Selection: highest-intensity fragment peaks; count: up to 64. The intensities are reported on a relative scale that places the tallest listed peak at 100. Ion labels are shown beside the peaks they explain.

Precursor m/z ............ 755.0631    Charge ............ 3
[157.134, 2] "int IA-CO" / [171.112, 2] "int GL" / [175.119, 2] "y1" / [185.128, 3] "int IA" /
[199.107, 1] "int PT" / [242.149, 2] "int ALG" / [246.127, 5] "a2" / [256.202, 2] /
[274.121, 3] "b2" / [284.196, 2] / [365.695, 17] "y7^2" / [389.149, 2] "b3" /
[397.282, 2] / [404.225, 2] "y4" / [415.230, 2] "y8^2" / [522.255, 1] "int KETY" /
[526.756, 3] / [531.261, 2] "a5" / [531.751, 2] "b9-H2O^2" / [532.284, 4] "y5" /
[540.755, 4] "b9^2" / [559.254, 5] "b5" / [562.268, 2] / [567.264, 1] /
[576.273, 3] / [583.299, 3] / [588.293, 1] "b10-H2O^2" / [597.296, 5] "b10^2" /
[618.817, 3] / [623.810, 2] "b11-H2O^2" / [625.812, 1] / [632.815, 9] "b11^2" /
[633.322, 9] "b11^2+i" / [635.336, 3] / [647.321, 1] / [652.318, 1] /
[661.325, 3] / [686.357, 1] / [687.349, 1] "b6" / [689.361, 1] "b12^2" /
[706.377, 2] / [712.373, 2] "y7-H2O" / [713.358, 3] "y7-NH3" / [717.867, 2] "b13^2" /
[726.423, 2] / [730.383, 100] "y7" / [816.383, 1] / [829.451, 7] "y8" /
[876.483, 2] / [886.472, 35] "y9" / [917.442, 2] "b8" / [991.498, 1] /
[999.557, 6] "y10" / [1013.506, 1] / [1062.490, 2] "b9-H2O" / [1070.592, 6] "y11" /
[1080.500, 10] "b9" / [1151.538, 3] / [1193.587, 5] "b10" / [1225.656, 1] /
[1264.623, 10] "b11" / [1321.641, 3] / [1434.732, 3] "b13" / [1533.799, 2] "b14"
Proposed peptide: C(cam)LN(deam)GLKETYIALGVPTQSAAR (99%)
Modified residues: carbamidomethylation on C1 and deamidation on N3
Calculated monoisotopic mass: 2262.1678 Da
Error: -0.2 ppm
Share of listed intensity explained: 86%
Cleavages seen: 14 of 20
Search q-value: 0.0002

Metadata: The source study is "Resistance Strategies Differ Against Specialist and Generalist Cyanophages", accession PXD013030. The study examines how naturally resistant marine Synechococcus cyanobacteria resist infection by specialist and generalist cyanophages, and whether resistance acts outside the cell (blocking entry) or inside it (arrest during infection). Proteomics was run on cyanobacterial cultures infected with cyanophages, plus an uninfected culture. Experimental condition: organism: Synechococcus; treatment: uninfected. Digestion enzyme: trypsin. Precursors were fragmented using HCD; instrument: Q Exactive.